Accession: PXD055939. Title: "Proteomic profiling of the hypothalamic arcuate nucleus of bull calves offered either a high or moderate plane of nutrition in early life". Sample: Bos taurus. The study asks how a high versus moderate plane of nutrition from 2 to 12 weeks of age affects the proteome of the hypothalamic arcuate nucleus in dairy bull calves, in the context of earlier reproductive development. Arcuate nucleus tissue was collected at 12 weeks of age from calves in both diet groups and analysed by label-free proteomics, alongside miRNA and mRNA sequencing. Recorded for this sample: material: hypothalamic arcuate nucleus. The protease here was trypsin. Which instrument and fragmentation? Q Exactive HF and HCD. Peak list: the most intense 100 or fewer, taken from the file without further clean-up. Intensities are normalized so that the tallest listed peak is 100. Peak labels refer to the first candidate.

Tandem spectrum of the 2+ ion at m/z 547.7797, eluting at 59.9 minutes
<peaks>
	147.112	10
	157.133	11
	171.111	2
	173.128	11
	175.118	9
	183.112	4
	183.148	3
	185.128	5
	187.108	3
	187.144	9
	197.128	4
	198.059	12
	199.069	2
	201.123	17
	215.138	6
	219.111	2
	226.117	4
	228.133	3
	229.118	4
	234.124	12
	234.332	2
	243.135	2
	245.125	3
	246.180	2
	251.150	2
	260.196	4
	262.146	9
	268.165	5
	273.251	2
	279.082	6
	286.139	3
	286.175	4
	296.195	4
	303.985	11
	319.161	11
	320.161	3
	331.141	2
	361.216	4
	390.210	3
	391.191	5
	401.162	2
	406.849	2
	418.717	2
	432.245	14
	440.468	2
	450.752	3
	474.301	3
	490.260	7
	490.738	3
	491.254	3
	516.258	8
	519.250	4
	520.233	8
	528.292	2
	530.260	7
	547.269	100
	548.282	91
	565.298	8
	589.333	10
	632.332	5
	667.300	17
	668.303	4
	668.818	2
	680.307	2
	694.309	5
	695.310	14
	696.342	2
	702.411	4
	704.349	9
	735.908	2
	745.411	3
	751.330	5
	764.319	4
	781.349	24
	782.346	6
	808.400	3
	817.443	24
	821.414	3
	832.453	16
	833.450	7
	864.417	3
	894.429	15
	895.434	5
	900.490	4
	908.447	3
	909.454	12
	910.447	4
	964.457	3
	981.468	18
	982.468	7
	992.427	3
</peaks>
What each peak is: 173.13 (a2), 175.12 (y1), 183.11 (b2-18), 201.12 (b2), 245.13 (y2-17), 262.15 (y2), 296.20 (b3-18), 391.19 (y3), 520.23 (y4), 667.30 (y5), 668.30 (y5 M+1), 704.35 (b6), 764.32 (y6-17), 781.35 (y6), 782.35 (y6 M+1), 894.43 (y7), 895.43 (y7 M+1), 981.47 (y8), 982.47 (y8 M+1)
Proposed sequence: LSLNFEESR
Match confidence: 0.99
PTMs: none; Chemical formula: C47H75N13O17; Precursor error: +4.1 ppm; Intensity explained: 24%; Bonds covered: 8 of 8; Order taken from the database: none